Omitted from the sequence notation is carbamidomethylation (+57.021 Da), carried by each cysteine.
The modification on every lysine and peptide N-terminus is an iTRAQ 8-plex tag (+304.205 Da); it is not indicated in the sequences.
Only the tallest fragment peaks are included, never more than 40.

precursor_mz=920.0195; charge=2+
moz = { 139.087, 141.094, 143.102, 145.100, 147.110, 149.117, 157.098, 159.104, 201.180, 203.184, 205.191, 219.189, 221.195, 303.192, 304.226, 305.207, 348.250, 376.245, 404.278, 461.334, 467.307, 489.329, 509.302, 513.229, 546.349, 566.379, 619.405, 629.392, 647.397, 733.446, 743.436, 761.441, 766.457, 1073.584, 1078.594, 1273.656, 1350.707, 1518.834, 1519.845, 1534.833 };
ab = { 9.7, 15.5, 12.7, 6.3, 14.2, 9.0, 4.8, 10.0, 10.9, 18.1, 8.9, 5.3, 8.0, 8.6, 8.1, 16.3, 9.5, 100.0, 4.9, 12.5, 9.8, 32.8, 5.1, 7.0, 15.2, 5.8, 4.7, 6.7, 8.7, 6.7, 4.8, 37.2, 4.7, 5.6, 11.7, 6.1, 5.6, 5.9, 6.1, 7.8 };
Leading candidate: unassigned

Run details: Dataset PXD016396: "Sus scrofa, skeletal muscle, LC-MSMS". Sample: Sus scrofa domesticus. Sample details: run type: fraction series; strain: Duroc x Landrace x Large White crossbred; material: longissimus dorsi skeletal muscle; multiplexed diets: control (1.31% lysine), lysine deficiency (0.83% lysine), lysine rescue, pooled reference; fraction: 10. Digestion: trypsin. Peptides were fragmented with HCD and the spectra were recorded on Orbitrap Fusion.